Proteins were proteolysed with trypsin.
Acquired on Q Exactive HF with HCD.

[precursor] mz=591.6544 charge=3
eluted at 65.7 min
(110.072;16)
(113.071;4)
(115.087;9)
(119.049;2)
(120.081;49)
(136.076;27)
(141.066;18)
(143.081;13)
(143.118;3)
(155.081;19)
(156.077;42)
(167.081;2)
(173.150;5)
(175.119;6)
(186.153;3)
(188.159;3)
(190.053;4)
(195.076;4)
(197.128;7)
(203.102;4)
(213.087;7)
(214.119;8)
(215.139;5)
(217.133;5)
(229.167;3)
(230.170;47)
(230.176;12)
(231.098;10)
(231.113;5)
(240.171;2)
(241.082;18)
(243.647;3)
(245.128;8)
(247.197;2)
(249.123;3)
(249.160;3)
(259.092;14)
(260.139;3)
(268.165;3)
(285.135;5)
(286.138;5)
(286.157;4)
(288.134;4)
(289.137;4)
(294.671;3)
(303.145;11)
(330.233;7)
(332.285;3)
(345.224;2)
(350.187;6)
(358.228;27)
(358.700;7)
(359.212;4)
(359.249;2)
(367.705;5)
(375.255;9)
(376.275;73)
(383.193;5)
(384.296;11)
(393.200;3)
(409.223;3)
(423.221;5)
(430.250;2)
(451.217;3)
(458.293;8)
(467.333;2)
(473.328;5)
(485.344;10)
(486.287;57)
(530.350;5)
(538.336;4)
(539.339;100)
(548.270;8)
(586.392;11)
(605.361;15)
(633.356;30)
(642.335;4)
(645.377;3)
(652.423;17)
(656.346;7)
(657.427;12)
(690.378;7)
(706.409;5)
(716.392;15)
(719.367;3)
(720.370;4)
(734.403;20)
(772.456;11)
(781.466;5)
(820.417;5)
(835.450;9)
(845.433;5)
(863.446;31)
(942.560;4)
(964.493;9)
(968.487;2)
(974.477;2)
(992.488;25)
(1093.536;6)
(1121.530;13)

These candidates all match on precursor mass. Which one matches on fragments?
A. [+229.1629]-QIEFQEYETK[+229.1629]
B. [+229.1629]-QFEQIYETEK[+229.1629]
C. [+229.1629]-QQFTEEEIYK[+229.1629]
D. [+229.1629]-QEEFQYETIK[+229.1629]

Pick C, [+229.1629]-QQFTEEEIYK[+229.1629].

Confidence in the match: secure
Fragment annotation:
539.339,y2
376.275,y1
486.287,b2
120.081,immonium F
230.170,tag ion
863.446,b5
633.356,b3
358.228,b1
136.076,immonium Y
992.488,b6
734.403,b4
241.082,internal EE-H2O
652.423,y3
605.361,a3
716.392,b4-H2O
259.092,internal EE
1121.530,b7
231.098,internal TE
964.493,a6
835.450,a5
458.293,a2
213.087,internal TE-H2O
330.233,a1
1093.536,a7
706.409,a4
781.466,y4
845.433,b5-H2O
231.113,internal FT-H2O
203.102,internal TE-CO
249.123,internal FT
359.249,y1-NH3
974.477,b6-H2O